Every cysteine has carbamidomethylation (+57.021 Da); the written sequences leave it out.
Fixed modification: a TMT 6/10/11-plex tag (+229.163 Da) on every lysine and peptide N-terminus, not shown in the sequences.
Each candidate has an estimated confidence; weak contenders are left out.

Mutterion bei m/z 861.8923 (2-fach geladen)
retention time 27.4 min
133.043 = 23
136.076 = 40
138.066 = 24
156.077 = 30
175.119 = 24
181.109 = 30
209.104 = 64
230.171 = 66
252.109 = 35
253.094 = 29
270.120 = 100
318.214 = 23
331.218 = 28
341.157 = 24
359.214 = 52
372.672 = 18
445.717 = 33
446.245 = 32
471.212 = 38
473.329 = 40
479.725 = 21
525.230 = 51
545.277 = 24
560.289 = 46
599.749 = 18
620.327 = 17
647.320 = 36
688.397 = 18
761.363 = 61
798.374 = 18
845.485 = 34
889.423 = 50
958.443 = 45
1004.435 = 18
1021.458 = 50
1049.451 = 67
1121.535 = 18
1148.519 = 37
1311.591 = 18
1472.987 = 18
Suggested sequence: ESNSNQCVYAAHN
Probability: 99%
Alternatives: none
Elemental formula: C67[13C]4H108N21[15N]O26S
Calculated monoisotopic mass: 1721.7630 Da
Share of listed intensity explained: 63%
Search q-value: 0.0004
Observed mass: 1721.770 Da
Residues the ladder does not order: H12-N13
Fragment assignments:
133.043,imm. C(cam)
136.076,imm. Y
181.109,int. AH-CO
209.104,int. AH
230.171,intact tag
252.109,y2-H2O
253.094,y2-NH3
270.120,y2
331.218,a1
341.157,y3
359.214,b1
446.245,b2
560.289,b3
647.320,b4
761.363,b5
889.423,b6
1021.458,a7
1049.451,b7
1148.519,b8
1311.591,b9

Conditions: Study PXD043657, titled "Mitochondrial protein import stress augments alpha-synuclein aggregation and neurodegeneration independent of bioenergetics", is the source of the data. Biological source: Mus musculus. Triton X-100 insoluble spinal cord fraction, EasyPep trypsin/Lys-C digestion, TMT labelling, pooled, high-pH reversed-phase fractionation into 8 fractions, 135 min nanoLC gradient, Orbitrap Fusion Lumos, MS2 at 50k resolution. Sample details: material: spinal cord, Triton X-100 insoluble fraction; extract: 0.5% Triton X-100 insoluble fraction. Peptides were produced with trypsin as the protease. Spectrometer: Orbitrap Fusion Lumos.